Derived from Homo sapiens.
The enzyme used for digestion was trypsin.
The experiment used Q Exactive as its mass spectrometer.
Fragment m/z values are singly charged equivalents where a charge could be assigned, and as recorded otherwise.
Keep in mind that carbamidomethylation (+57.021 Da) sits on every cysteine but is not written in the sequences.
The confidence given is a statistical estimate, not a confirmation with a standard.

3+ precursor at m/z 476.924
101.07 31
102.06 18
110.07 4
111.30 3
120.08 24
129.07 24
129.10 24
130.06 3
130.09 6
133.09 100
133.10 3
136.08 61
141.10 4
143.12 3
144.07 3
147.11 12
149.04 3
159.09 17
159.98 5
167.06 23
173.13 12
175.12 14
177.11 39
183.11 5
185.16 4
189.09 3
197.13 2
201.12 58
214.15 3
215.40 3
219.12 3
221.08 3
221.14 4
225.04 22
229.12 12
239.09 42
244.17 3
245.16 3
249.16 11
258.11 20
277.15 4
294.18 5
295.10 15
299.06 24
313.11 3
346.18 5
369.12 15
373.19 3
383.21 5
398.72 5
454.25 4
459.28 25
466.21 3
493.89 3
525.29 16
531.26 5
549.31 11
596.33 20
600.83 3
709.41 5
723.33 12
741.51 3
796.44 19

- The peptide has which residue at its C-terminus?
  It is arginine (R).

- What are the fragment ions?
  y1 +R = 175.12, y3 +HA = 383.21, y4 +A = 454.25, y5 +A = 525.29, y6 +A = 596.33, y7 +L = 709.41, y8 +S = 796.44, y8(2+) = 398.72, b2 +GA = 129.07, b3 +E = 258.11, y4-NH3(2+) = 219.12, a2 = 101.07, E immonium = 102.06, H immonium = 110.07, Y immonium = 136.08

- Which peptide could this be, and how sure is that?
  GAEVLYSLAAAHAR
Estimated confidence: 99%

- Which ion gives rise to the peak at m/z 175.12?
  m/z 175.12 is labelled y1, which refers to the last residue (R), charge 1+.

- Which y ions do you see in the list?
  y1, y3, y4, y5, y6, y7 and y8.